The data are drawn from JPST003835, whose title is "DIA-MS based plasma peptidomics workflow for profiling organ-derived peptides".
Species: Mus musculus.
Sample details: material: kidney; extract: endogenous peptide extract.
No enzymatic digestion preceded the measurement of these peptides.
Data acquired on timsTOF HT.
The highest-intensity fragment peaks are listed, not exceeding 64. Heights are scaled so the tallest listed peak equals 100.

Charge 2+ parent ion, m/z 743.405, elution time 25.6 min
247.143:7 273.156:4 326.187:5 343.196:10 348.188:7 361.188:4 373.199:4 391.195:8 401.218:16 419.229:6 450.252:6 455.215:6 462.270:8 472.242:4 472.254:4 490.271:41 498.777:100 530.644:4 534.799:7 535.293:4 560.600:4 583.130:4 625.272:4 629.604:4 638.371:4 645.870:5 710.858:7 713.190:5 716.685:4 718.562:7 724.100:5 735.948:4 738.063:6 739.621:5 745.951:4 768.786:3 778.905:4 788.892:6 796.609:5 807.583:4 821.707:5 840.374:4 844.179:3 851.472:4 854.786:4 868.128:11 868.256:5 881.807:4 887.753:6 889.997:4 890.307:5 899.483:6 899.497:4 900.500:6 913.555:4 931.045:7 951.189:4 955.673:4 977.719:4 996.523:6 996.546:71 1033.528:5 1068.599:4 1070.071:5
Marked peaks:
* 247.143 = b(2)
* 343.196 = int VTAA
* 348.188 = b(3)
* 401.218 = b(4)-H2O
* 419.229 = b(4)
* 450.252 = y(9)++
* 462.270 = y(4)
* 472.254 = b(5)-H2O
* 490.271 = b(5)
* 498.777 = y(10)++
* 899.497 = y(9)
* 996.546 = y(10)
Putative peptide: FVTAAPPSGVPSSIR - 90%
Modifications: none; Elemental formula: C67H108N18O20; Share of listed intensity explained: 52%; Bonds covered: 6 of 14; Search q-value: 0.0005; Protein's organism: Mus musculus; Measured neutral mass: 1484.795 Da; Order taken from the database: F1-V2, P7-P11, S12-R15